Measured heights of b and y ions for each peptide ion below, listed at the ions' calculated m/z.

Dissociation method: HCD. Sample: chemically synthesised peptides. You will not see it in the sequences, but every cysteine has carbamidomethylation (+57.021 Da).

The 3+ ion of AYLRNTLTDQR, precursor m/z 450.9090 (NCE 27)
519.252,999 = y4+
303.178,979 = y2+
558.810,979 = y9++
719.383,400 = b6+
640.341,290 = y10++
418.204,160 = y3+
632.336,140 = y5+
235.108,130 = b2+
360.195,110 = b6++
502.268,70 = y8++
618.336,70 = b5+
832.468,60 = b7+
175.119,50 = y1+
260.130,50 = y4++
467.261,50 = b8++
504.293,30 = b4+
847.427,20 = y7+

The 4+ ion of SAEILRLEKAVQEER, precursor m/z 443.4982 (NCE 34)
561.263,999 = y4+
660.331,669 = y5+
538.305,569 = y13+++
685.891,509 = y11++
731.368,509 = y6+
159.076,480 = b2+
175.119,450 = y1+
304.162,410 = y2+
433.204,390 = y3+
495.291,390 = y12+++
742.433,340 = y12++
561.984,260 = y14+++
457.597,120 = y11+++
288.119,90 = b3+
806.954,90 = y13++
859.463,90 = y7+
430.235,80 = y7++
629.349,70 = y10++
330.669,60 = y5++
734.412,50 = b13++
419.902,30 = y10+++
551.299,30 = y9++
281.135,20 = y4++
988.506,20 = y8+
1101.590,20 = y9+

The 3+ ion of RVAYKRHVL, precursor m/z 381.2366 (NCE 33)
456.270,999 = b7++
387.740,929 = b6++
327.214,440 = b3+
132.102,310 = y1+
774.473,310 = b6+
618.372,250 = b5+
524.330,220 = y4+
490.277,200 = b4+
505.804,190 = b8++
256.177,180 = b2+
652.425,170 = y5+
231.170,140 = y2+
886.526,90 = y7+
368.229,60 = y3+
443.767,60 = y7++

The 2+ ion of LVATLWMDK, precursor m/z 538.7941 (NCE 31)
864.428,999 = y7+
213.160,300 = b2+
579.260,180 = y4+
793.391,170 = y6+
393.180,140 = y3+
963.497,120 = y8+
692.344,110 = y5+
262.140,60 = y2+
284.197,40 = b3+
147.113,30 = y1+
385.245,20 = b4+

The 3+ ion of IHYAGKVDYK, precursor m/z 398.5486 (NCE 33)
310.176,999 = y2+
147.113,609 = y1+
251.150,579 = b2+
425.203,290 = y3+
524.271,180 = y4+
780.425,180 = y7+
414.214,170 = b3+
709.388,140 = y6+
540.777,120 = y9++
472.248,70 = y8++
943.488,70 = y8+
390.716,50 = y7++
542.272,50 = b5+
355.198,30 = y6++
442.735,30 = b8++
262.639,20 = y4++
485.251,20 = b4+

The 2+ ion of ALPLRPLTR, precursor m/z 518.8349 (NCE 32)
426.774,999 = y7++
175.119,789 = y1+
486.303,438 = y4+
185.128,210 = b2+
862.551,193 = b8+
551.366,140 = b5+
852.541,140 = y7+
282.181,70 = b3+
483.316,53 = y8++